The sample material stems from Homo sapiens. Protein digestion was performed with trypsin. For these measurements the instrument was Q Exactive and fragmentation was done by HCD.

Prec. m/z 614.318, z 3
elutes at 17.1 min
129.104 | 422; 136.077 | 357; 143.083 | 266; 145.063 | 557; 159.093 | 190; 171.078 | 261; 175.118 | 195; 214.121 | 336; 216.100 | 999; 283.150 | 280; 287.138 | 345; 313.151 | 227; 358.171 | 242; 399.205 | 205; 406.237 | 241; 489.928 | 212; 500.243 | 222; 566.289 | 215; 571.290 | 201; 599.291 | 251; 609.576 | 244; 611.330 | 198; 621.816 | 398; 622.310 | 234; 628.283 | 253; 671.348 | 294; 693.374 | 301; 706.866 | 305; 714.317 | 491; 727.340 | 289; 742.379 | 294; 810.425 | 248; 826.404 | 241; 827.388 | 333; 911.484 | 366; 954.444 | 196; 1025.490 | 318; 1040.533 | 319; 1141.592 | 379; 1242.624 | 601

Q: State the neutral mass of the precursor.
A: Neutral mass = 3 × (m/z − 1.00728) = 1839.932 Da.

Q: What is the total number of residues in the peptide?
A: It contains 20 residues.

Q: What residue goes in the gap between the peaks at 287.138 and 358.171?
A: Measured gap 71.033 versus residue mass 71.037: a match to alanine (A).

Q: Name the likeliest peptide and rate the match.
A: SGAAAAAVTTETAQHAQGAK
Reliability: firm, 99%

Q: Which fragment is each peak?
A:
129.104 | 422 [y1-H2O]; 136.077 | 357 [n/a]; 143.083 | 266 [internal-AA]; 145.063 | 557 [b2]; 159.093 | 190 [n/a]; 171.078 | 261 [n/a]; 175.118 | 195 [n/a]; 214.121 | 336 [internal-AAA]; 216.100 | 999 [b3]; 283.150 | 280 [n/a]; 287.138 | 345 [b4]; 313.151 | 227 [n/a]; 358.171 | 242 [b5]; 399.205 | 205 [n/a]; 406.237 | 241 [n/a]; 489.928 | 212 [n/a]; 500.243 | 222 [b7]; 566.289 | 215 [n/a]; 571.290 | 201 [y11^2]; 599.291 | 251 [n/a]; 609.576 | 244 [n/a]; 611.330 | 198 [y6]; 621.816 | 398 [y12^2]; 622.310 | 234 [n/a]; 628.283 | 253 [n/a]; 671.348 | 294 [y13^2]; 693.374 | 301 [n/a]; 706.866 | 305 [y14^2]; 714.317 | 491 [n/a]; 727.340 | 289 [n/a]; 742.379 | 294 [y15^2]; 810.425 | 248 [y8]; 826.404 | 241 [n/a]; 827.388 | 333 [n/a]; 911.484 | 366 [y9]; 954.444 | 196 [n/a]; 1025.490 | 318 [n/a]; 1040.533 | 319 [y10]; 1141.592 | 379 [y11]; 1242.624 | 601 [y12]

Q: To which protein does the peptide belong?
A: Ferrochelatase, mitochondrial (FECH, P22830), residues 38 to 57.

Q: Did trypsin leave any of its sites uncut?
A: No, none.

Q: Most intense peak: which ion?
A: The ion at m/z 216.100 is b3, corresponding to the first 3 residues (SGA), charge 1+.

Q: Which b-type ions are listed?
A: b2, b3, b4, b5 and b7.